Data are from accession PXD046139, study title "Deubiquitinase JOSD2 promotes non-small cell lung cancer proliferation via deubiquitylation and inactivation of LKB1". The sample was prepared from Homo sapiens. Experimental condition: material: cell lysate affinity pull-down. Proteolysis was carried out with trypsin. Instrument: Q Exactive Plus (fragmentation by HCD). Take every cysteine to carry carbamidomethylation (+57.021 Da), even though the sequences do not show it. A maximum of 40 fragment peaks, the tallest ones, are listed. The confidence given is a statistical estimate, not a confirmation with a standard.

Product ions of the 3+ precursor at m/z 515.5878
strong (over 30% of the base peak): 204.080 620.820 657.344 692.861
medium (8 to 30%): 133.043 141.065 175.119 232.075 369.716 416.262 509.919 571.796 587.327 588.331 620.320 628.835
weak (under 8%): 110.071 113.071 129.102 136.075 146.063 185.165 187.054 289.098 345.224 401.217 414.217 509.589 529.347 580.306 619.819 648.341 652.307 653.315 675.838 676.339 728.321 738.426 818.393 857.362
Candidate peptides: {"CAGPSREEELAAVR": 0.99}
Monoisotopic mass: 1543.7413 Da | Explained intensity: 68% | Bond coverage: 8 of 13 | Protein match: Multiple myeloma tumor-associated protein 2 (MMTAG2, Q9BU76) | Position in protein: 58-71 | Taxon: Homo sapiens | Observed mass: 1543.742 Da | Termini: one end was not made by the enzyme | Residues the ladder does not order: S5-E9, A12-V13
Matched peaks:
- a1, 133.043
- y1, 175.119
- a2, 204.080
- b2, 232.075
- b3, 289.098
- y3, 345.224
- y4, 416.262
- precursor-H2O+++, 509.589
- precursor-NH3+++, 509.919
- y5, 529.347
- y10-NH3++, 571.796
- y10++, 580.306
- y11-NH3++, 620.320
- y11++, 628.835
- y12-H2O++, 648.341
- y12++, 657.344
- y13++, 692.861
- int(PSREEE), 728.321